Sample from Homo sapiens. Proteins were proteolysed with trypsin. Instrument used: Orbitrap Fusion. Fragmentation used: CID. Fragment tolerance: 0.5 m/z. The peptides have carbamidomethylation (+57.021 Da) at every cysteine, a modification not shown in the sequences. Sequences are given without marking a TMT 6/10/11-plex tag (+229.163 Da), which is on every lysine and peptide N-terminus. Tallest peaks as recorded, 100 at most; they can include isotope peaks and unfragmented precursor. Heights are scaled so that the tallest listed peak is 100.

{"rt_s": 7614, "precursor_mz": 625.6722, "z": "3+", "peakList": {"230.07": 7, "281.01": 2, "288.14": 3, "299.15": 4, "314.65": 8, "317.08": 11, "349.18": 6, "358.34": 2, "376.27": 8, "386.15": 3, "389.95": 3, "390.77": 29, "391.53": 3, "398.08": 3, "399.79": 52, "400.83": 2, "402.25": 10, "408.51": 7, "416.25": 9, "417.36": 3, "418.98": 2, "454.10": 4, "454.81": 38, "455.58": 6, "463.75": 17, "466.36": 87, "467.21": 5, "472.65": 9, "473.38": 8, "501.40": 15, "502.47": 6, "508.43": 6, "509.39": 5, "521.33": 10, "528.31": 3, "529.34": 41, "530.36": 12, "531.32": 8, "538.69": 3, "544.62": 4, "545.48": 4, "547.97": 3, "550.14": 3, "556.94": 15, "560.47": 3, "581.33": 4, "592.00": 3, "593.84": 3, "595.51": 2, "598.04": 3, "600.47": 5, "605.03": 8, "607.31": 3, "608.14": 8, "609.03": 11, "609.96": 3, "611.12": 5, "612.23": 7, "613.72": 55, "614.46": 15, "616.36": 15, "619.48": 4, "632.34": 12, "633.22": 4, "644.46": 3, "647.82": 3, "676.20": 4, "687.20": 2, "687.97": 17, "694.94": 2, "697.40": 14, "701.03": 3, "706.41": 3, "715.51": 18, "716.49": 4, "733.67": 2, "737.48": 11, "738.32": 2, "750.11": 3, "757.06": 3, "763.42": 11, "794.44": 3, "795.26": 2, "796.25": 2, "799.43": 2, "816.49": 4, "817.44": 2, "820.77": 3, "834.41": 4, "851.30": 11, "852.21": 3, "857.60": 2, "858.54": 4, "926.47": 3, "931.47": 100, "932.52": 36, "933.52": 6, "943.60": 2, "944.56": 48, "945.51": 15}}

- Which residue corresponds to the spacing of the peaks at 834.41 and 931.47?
  A difference of 97.06 is observed; it matches proline (P), residue mass 97.05.

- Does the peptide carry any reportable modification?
  None to report.

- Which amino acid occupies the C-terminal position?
  The residue is arginine (R).

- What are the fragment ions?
  288.14	y2 +LR
402.25	y3 +N
501.40	y4 +V
632.34	y5 +M
763.42	y6 +M
834.41	y7 +A
931.47	y8 +P
466.36	y8(2+)
416.25	b2 +DA
529.34	b3 +I
715.51	b5 +VS
816.49	b6 +T
944.56	b7 +Q
472.65	b7(2+)
521.33	b8(2+) +P
556.94	b9(2+) +A
687.97	b11(2+) +MM
737.48	b12(2+) +V
851.30	b14(2+) +NL
697.40	b5-H2O
463.75	b7-H2O(2+)
417.36	b2 isotope
502.47	y4 isotope
633.22	y5 isotope
716.49	b5 isotope
932.52	y8 isotope
945.51	b7 isotope

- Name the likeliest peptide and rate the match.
  DAIVSTQPAMMVNLR, probability 99%

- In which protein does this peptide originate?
  Phospholipid transfer protein C2CD2L (C2CD2L, O14523), residues 244 to 258.